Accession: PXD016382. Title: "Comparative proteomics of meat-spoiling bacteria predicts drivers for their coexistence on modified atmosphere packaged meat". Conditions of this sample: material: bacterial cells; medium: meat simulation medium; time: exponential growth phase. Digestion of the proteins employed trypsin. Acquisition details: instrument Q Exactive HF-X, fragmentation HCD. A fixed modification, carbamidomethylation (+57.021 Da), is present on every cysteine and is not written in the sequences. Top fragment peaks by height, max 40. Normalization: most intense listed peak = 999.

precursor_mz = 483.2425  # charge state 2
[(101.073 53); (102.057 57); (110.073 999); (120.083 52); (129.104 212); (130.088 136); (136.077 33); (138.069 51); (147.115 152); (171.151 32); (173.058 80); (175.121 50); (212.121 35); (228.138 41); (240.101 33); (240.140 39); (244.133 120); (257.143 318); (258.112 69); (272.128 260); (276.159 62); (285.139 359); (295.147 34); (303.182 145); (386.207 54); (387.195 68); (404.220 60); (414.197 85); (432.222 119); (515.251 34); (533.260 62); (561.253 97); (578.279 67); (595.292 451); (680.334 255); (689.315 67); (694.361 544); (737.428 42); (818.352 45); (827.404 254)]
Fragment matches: 101.073 immonium Q | 102.057 immonium E | 136.077 immonium Y | 173.058 b2 | 175.121 y1 | 244.133 a3 | 272.128 b3 | 303.182 y2 | 432.222 y3 | 595.292 y4 | 694.361 y5
First choice: DGVVYEQR
Certainty: probable, 90%
Molecular formula: C41H64N12O15
Theoretical neutral mass: 964.4614 Da
Mass error: +9.4 ppm
Intensity explained: 33%
Backbone bonds with an ion: 6 of 7
Species: Carnobacterium maltaromaticum
Looks chimeric with: HFFEQEK [z=2] - 147.115 y1 | 276.159 y2 | 285.139 b2 | 404.220 y3 | 533.260 y4 | 561.253 b4 | 680.334 y5 | 689.315 b5 | 827.404 y6